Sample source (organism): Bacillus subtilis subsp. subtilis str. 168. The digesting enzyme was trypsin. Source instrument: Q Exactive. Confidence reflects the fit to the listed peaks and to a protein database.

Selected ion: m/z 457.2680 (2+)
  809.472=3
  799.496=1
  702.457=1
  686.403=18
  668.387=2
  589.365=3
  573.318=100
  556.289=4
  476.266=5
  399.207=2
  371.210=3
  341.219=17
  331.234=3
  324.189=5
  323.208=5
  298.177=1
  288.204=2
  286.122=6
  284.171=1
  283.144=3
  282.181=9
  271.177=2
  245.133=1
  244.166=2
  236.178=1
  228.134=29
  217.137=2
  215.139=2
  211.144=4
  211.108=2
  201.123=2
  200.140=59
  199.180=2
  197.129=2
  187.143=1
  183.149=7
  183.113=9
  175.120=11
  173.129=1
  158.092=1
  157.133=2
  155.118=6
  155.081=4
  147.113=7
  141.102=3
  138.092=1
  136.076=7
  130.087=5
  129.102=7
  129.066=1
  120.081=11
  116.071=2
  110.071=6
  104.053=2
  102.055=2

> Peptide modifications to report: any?
None.

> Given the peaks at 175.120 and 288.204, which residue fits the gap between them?
Gap: 113.084 | Match: leucine or isoleucine (L/I) | Residue mass: 113.084

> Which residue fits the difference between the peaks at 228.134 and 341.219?
It works out to 113.085, which fits leucine or isoleucine (L/I) (residue mass 113.084).

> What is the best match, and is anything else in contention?
NLLPGMIR
Confidence in the match: 99%

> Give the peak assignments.
ion	m/z
imm. M	104.053
internal PG	155.081
y1-NH3	158.092
y1	175.120
internal LP-CO	183.149
a2	200.140
b2-NH3	211.108
internal LP	211.144
internal MI-CO	217.137
b2	228.134
internal MI	245.133
y2-NH3	271.177
internal PGM	286.122
y2	288.204
b3-H2O	323.208
b3-NH3	324.189
b3	341.219
internal LPGM	399.207
y4	476.266
y5-NH3	556.289
y5	573.318
y6	686.403

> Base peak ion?
You are looking at y5 at m/z 573.318, which corresponds to the last 5 residues (PGMIR), charge 1+.